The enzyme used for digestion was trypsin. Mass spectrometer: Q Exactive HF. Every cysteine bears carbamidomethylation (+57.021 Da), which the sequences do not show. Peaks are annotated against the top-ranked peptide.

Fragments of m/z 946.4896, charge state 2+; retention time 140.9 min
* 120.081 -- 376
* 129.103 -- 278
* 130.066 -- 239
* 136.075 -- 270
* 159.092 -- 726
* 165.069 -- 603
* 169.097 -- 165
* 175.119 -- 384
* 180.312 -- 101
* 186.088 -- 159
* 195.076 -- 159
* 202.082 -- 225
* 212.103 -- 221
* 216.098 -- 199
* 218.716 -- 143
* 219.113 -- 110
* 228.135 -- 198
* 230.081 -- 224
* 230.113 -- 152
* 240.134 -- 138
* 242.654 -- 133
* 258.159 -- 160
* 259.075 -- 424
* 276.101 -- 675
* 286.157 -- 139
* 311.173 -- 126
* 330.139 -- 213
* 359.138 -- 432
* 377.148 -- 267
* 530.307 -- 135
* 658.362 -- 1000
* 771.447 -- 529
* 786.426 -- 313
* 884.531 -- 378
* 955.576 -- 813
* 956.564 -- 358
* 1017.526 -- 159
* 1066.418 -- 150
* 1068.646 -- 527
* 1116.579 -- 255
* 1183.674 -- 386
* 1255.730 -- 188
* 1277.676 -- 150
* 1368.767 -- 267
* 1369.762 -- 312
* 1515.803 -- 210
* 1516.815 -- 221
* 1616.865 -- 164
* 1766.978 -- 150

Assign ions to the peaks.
{"y1": 175.12, "y6": 530.31, "y8": 658.36, "y9": 771.45, "y10": 884.53, "y11": 955.58, "y12": 1068.65, "y13": 1183.67, "y15": 1368.77, "y16": 1515.80, "y17": 1616.87, "b2": 276.10, "b3": 377.15, "b2-CH4SO": 212.10, "b2-NH3": 259.08, "b3-H2O": 359.14, "internal NA": 186.09, "internal QT": 230.11, "immonium F": 120.08, "y15 13C": 1369.76, "y16 13C": 1516.82}

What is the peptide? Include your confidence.
M(ox)QTFNADIAIIGAGGAGLR - 0.99

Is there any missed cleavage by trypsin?
None present.

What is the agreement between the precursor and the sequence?
m/z (calc) = 946.4884; error = +1.3 ppm.

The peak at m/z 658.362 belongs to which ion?
Peak m/z 658.362 -> y8: the last 8 residues (GAGGAGLR), charge 1+.

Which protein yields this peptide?
Fumarate reductase flavoprotein subunit (frdA, B4EWY7, Proteus mirabilis), residues 1 to 19.